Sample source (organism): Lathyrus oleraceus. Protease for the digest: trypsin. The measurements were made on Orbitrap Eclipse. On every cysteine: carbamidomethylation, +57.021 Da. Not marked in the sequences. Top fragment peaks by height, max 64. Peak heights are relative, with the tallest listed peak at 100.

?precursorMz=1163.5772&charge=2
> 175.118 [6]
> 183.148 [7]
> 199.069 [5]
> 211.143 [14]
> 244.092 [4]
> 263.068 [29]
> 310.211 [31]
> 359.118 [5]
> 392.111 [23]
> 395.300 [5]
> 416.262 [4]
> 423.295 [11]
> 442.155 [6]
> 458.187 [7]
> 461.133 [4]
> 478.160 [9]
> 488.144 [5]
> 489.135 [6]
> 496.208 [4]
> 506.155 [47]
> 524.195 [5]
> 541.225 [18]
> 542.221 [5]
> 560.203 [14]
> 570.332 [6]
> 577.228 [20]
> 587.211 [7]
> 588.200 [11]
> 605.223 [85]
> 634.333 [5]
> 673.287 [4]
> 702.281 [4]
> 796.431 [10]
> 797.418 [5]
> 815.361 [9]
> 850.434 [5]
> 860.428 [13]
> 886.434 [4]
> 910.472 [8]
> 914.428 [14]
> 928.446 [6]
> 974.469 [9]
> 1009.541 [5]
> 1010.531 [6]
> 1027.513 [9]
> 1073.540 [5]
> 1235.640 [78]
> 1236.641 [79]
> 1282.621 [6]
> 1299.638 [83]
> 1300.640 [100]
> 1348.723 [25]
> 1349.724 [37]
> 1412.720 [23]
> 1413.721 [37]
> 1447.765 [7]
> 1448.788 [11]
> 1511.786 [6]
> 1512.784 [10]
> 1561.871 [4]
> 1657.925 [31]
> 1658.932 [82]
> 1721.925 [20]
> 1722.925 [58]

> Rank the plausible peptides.
M[Oxidation]DENVPLVIPEVNPEAM[Oxidation]AGIR, 99%

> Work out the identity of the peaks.
1300.640: y12 M+1; 605.223: b5; 1299.638: y12; 1236.641: y12-64 M+1; 1235.640: y12-64; 506.155: b4; 1349.724: y13-64 M+1; 1413.721: y13 M+1; 310.211: internal-VPL; 1657.925: y16-64; 263.068: b2; 1348.723: y13-64; 1412.720: y13; 392.111: b3; 577.228: a5; 1721.925: y16; 541.225: b5-64; 914.428: b8; 860.428: y8; 423.295: internal-PLVI; 588.200: b5-17; 796.431: y8-64; 1512.784: y14 M+1; 1027.513: b9; 974.469: y9; 478.160: a4; 815.361: b7; 910.472: y9-64; 587.211: b5-18; 458.187: internal-DENV; 570.332: y6-64; 175.118: y1; 442.155: b4-64; 1511.786: y14; 634.333: y6; 1009.541: y10-64; 1073.540: y10; 488.144: b4-18; 850.434: b8-64; 199.069: b2-64; 359.118: internal-DEN; 416.262: y4; 702.281: b6; 886.434: a8

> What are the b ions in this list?
b2, b3, b4, b5, b6, b7, b8 and b9.

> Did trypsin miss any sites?
The peptide contains none.

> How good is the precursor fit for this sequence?
The m/z should be 1163.5745 in theory, so the error is +2.3 ppm.

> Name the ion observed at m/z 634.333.
m/z 634.333 is assigned as y6, that is, the last 6 residues (AMAGIR), charge 1+.